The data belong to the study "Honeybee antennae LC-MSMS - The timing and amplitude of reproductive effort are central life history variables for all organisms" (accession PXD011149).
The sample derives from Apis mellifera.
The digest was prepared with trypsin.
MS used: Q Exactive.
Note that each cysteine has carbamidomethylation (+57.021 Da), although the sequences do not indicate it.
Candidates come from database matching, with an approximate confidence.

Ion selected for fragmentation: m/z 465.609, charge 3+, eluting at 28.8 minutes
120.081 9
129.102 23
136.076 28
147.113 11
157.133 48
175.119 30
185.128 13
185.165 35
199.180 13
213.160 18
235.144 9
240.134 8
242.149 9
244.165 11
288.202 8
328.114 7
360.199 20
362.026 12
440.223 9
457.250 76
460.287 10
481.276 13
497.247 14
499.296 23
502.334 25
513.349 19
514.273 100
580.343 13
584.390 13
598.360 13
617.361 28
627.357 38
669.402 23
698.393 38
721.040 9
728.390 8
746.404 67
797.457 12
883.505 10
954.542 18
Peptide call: VLQGTVVAIGPGQR (confidence 99%)
Modified residues: none
Calculated mass: 1393.8041 Da
Intensity explained: 56%
Protein's organism: Apis mellifera
Observed mass: 1393.805 Da
Peak assignments: y(5) at 514.27; y(4) at 457.25; int AI-CO at 157.13; y(7) at 698.39; y(6) at 627.36; a(2) at 185.17; y(1) at 175.12; y(3) at 360.20; b(2) at 213.16; y(5)-NH3 at 497.25; b(6) at 598.36; int AI at 185.13; b(6)-H2O at 580.34; b(5)-H2O at 481.28; y(8) at 797.46; y(4)-NH3 at 440.22; int LQ at 242.15